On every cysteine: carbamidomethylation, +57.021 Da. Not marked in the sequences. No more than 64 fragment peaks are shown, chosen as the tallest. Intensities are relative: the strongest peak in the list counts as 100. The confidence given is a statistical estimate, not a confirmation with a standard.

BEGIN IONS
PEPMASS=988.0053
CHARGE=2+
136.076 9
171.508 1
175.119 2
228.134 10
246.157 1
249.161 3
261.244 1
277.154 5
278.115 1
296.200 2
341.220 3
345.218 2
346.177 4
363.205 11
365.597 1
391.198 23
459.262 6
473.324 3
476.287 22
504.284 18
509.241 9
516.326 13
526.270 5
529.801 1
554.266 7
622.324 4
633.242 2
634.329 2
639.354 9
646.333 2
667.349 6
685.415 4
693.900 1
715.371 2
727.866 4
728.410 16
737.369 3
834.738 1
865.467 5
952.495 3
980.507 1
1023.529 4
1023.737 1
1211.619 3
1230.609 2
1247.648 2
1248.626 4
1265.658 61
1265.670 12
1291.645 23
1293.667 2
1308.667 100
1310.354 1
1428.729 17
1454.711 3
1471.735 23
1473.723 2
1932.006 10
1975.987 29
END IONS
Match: GGIYLYPSTASHPDGK[+43.0058]LR [85%]
Modifications: carbamylation on K16
Formula: C88H135N25O27
Calculated monoisotopic mass: 1973.9959 Da
Precursor mass error: +0.1 ppm
Intensity explained: 60%
Backbone bonds with an ion: 11 of 17
Precursor neutral mass: 1973.996 Da
Fragment annotation: 136.076 imm(Y), 175.119 y1, 228.134 b3, 249.161 internal IY-CO, 277.154 internal IY, 363.205 a4, 391.198 b4, 476.287 a5, 504.284 b5, 516.326 y4, 639.354 a6, 646.333 y12-NH3++, 667.349 b6, 727.866 y13-NH3++, 728.410 y6, 865.467 y7, 952.495 b9, 1023.529 b10, 1211.619 y11, 1291.645 y12-NH3, 1308.667 y12, 1454.711 y13-NH3, 1471.735 y13

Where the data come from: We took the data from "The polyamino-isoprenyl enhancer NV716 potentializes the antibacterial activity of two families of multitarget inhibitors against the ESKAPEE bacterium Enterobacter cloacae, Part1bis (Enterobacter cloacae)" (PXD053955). Material from Enterobacter cloacae was analysed. Sample details: strain: ATCC 23355; material: cell lysate; extract: streptavidin enrichment of click-labelled proteins. Protease used: trypsin. MS/MS acquired on Q Exactive Plus. Note that fragments of known charge are reported as if singly charged.